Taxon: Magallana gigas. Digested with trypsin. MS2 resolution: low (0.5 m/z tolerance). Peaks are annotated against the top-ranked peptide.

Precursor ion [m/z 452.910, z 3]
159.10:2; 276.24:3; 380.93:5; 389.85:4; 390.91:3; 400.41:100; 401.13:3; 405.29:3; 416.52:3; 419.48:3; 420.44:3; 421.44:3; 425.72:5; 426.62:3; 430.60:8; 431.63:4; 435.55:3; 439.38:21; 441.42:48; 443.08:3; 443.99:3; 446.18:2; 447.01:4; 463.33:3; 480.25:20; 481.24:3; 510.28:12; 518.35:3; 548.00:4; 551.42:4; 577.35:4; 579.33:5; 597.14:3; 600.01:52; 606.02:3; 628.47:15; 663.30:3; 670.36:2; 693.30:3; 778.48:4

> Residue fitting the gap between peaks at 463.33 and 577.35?
The difference is 114.02, which corresponds to asparagine (N), residue mass 114.04.

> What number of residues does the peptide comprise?
The peptide is 11 residues long.

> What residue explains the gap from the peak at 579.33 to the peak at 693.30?
The residue mass of asparagine (N) is 114.04, which matches the gap of 113.97.

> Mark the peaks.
[(480.25, "y3 +WM[Oxidation]K"), (579.33, "y4 +V"), (693.30, "y5 +N"), (463.33, "b4"), (577.35, "b5 +N"), (778.48, "b7 +SN"), (389.85, "b7(2+)"), (439.38, "b8(2+) +V"), (606.02, "b10(2+) +WM[Oxidation]"), (159.10, "immonium W"), (481.24, "y3 iso1")]

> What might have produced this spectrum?
HLIVNSNVWM[Oxidation]K
Estimated probability: 99%
Alternatives: none close

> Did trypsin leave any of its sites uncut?
The peptide contains none.

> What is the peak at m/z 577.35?
The signal at m/z 577.35 is annotated b5: the first 5 residues (HLIVN), charge 1+.